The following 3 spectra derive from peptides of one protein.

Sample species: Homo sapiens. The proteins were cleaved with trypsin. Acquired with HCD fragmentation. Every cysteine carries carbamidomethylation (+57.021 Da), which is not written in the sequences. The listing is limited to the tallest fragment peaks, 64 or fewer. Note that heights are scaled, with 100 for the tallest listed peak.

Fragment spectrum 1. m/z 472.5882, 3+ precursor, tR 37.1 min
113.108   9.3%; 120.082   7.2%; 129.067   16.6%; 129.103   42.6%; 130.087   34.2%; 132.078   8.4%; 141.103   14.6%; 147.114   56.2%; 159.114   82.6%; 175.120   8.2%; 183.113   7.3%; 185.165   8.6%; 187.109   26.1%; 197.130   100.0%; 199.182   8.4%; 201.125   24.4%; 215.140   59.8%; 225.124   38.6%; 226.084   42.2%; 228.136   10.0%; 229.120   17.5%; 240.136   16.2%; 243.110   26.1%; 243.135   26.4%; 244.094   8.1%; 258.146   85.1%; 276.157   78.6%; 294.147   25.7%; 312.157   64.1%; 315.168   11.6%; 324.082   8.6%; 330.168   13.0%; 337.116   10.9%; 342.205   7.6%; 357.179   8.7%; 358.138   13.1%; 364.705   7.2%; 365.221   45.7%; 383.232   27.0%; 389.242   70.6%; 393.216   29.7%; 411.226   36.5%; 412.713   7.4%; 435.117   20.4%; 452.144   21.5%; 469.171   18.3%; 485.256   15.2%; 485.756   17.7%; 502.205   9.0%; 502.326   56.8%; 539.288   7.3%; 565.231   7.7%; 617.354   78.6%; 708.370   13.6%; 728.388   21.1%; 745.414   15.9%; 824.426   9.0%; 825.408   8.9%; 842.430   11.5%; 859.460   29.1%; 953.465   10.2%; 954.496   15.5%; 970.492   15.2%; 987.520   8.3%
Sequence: ELSVQNQDLIEK
Assignment confidence: 0.99
Competing matches: none
Matched peaks: y1-H2O at 129.10, y1-NH3 at 130.09, y1 at 147.11, internal SV-CO at 159.11, internal LS-H2O at 183.11, internal SV at 187.11, internal LS at 201.13, a2 at 215.14, b2-H2O at 225.12, internal VQ at 228.14, internal DL at 229.12, internal QN at 243.11, b2 at 243.14, internal QD at 244.09, y2-H2O at 258.15, y2 at 276.16, b3-H2O at 312.16, internal SVQ at 315.17, b3 at 330.17, internal DLI at 342.21, internal QDL at 357.18, internal NQD at 358.14, y3 at 389.24, b4-H2O at 411.23, y8-H2O^2 at 485.26, y8-H2O^2 13C at 485.76, y4 at 502.33, b5-H2O at 539.29, y5 at 617.35, y6-NH3 at 728.39, y6 at 745.41, y7-NH3 at 842.43, y7 at 859.46, y8-NH3 at 970.49, y8 at 987.52

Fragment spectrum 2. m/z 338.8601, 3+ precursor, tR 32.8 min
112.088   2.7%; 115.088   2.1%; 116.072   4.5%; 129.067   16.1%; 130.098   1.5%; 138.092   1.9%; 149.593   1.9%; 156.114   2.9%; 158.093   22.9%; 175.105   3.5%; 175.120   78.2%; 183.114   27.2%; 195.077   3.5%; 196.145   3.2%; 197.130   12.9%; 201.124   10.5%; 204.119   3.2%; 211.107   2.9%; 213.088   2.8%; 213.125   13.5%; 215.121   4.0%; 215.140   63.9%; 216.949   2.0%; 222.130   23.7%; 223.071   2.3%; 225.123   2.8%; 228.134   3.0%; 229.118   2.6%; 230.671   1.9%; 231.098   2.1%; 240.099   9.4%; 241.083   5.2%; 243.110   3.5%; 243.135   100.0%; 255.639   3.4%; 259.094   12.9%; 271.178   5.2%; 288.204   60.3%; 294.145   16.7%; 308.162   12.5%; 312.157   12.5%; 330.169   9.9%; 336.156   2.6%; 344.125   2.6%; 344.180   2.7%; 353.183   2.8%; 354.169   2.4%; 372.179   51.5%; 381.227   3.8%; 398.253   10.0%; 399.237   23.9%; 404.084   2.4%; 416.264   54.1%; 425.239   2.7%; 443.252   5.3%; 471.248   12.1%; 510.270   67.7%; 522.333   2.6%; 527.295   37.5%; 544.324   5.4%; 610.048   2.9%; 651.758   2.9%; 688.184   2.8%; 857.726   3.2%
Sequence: LEEVQQLR
Assignment confidence: 0.99
Competing matches: none
Matched peaks: immonium R-NH3 at 112.09, y1-NH3 at 158.09, y1 at 175.12, internal EV-CO at 201.12, internal EV-H2O at 211.11, a2 at 215.14, b2-H2O at 225.12, internal VQ at 228.13, internal EV at 229.12, internal EE-CO at 231.10, internal EE-H2O at 241.08, b2 at 243.14, internal EE at 259.09, y2-NH3 at 271.18, y2 at 288.20, a3 at 344.18, b3-H2O at 354.17, b3 at 372.18, y3-H2O at 398.25, y3-NH3 at 399.24, y3 at 416.26, a4 at 443.25, b4 at 471.25, y4-NH3 at 527.30, y4 at 544.32

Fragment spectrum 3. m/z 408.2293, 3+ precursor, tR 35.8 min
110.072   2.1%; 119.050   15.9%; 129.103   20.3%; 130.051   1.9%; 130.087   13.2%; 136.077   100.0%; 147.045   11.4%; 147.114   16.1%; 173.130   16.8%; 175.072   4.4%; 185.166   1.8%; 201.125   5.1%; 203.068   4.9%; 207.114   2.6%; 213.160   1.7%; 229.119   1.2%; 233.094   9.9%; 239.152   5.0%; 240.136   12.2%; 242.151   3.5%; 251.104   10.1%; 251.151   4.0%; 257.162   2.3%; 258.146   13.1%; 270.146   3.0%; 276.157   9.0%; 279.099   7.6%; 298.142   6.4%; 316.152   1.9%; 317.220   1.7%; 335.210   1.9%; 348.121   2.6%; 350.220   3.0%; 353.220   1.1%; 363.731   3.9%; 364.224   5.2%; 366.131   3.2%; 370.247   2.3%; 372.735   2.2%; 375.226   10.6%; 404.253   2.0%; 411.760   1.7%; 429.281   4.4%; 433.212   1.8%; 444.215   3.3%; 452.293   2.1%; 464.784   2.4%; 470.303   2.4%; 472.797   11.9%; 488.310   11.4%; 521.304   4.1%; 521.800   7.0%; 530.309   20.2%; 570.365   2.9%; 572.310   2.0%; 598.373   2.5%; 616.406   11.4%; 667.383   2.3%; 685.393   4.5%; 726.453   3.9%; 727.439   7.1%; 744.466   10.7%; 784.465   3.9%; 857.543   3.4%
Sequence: YDSLQKIVEK
Assignment confidence: 0.99
Competing matches: none
Matched peaks: y1-H2O at 129.10, y1-NH3 at 130.09, immonium Y at 136.08, y1 at 147.11, internal SL-CO at 173.13, internal DS-CO at 175.07, internal IV-CO at 185.17, internal SL at 201.13, internal DS at 203.07, internal IV at 213.16, internal VE at 229.12, internal LQ at 242.15, a2 at 251.10, internal QK at 257.16, y2-H2O at 258.15, y2 at 276.16, b2 at 279.10, internal DSL-H2O at 298.14, internal DSL at 316.15, b3-H2O at 348.12, y6-H2O^2 at 363.73, y6-NH3^2 at 364.22, b3 at 366.13, internal LQK at 370.25, y6^2 at 372.74, y3 at 375.23, y7^2 at 429.28, y4-H2O at 470.30, y8^2 at 472.80, y4 at 488.31, y9-H2O^2 at 521.30, y9-NH3^2 at 521.80, y9^2 at 530.31, y5 at 616.41, y6-H2O at 726.45, y6-NH3 at 727.44, y6 at 744.47, y7 at 857.54

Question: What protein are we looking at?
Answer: Centrosomal protein of 85 kDa (CEP85, Q6P2H3).

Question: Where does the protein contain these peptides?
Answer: YDSLQKIVEK (576-585), ELSVQNQDLIEK (634-645), LEEVQQLR (730-737).

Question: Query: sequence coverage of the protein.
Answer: 30 of its 762 residues (4%).